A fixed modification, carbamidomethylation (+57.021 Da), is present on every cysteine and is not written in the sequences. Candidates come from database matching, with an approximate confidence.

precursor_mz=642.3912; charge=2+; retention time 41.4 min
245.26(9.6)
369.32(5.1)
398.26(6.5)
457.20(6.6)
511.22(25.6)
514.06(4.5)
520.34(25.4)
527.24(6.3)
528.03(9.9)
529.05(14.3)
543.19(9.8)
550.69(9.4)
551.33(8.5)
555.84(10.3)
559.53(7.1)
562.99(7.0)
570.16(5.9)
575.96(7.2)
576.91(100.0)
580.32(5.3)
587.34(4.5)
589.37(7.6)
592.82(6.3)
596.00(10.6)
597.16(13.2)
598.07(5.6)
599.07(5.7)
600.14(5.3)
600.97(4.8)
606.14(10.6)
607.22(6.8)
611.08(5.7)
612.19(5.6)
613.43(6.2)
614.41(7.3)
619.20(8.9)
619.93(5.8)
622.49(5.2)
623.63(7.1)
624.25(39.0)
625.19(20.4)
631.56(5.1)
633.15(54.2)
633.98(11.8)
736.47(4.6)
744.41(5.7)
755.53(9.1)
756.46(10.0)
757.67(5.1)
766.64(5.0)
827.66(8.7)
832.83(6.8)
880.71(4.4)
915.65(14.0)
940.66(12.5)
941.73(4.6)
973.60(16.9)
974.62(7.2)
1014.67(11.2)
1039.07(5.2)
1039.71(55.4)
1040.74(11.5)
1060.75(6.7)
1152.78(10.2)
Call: AVVVCIGQIVLL
Confidence in the match: very high, 99%
Mass error: -0.3 ppm | Bonds covered: 7 of 11 | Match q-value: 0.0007 | From protein: WD repeat-containing protein 1 (WDR1, O75083) | Protein's organism: Homo sapiens
Annotated peaks:
245.26(9.6) = y2
369.32(5.1) = b4
398.26(6.5) = unassigned
457.20(6.6) = unassigned
511.22(25.6) = b5-H2O
514.06(4.5) = unassigned
520.34(25.4) = unassigned
527.24(6.3) = unassigned
528.03(9.9) = unassigned
529.05(14.3) = unassigned
543.19(9.8) = unassigned
550.69(9.4) = unassigned
551.33(8.5) = unassigned
555.84(10.3) = unassigned
559.53(7.1) = unassigned
562.99(7.0) = unassigned
570.16(5.9) = unassigned
575.96(7.2) = unassigned
576.91(100.0) = unassigned
580.32(5.3) = unassigned
587.34(4.5) = unassigned
589.37(7.6) = unassigned
592.82(6.3) = unassigned
596.00(10.6) = unassigned
597.16(13.2) = unassigned
598.07(5.6) = unassigned
599.07(5.7) = unassigned
600.14(5.3) = unassigned
600.97(4.8) = unassigned
606.14(10.6) = unassigned
607.22(6.8) = unassigned
611.08(5.7) = unassigned
612.19(5.6) = unassigned
613.43(6.2) = unassigned
614.41(7.3) = a6
619.20(8.9) = unassigned
619.93(5.8) = unassigned
622.49(5.2) = unassigned
623.63(7.1) = unassigned
624.25(39.0) = unassigned
625.19(20.4) = unassigned
631.56(5.1) = unassigned
633.15(54.2) = precursor-H2O²⁺
633.98(11.8) = unassigned
736.47(4.6) = unassigned
744.41(5.7) = unassigned
755.53(9.1) = y7
756.46(10.0) = unassigned
757.67(5.1) = unassigned
766.64(5.0) = unassigned
827.66(8.7) = b8
832.83(6.8) = unassigned
880.71(4.4) = unassigned
915.65(14.0) = y8
940.66(12.5) = b9
941.73(4.6) = b9 M+1
973.60(16.9) = unassigned
974.62(7.2) = unassigned
1014.67(11.2) = y9
1039.07(5.2) = unassigned
1039.71(55.4) = b10
1040.74(11.5) = b10 M+1
1060.75(6.7) = unassigned
1152.78(10.2) = b11

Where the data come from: The sample was obtained from Homo sapiens. Recorded for this sample: strain: Expi293F; material: purified protein from PI-PLC-released cell supernatant; genotype: transient expression of HA-NTNG2; extract: HA affinity purification, in-gel chymotrypsin digest. Cleavage enzyme: chymotrypsin. Instrument for these spectra: LTQ Orbitrap Velos. Fragments were measured at unit resolution, so match them within 0.5 m/z.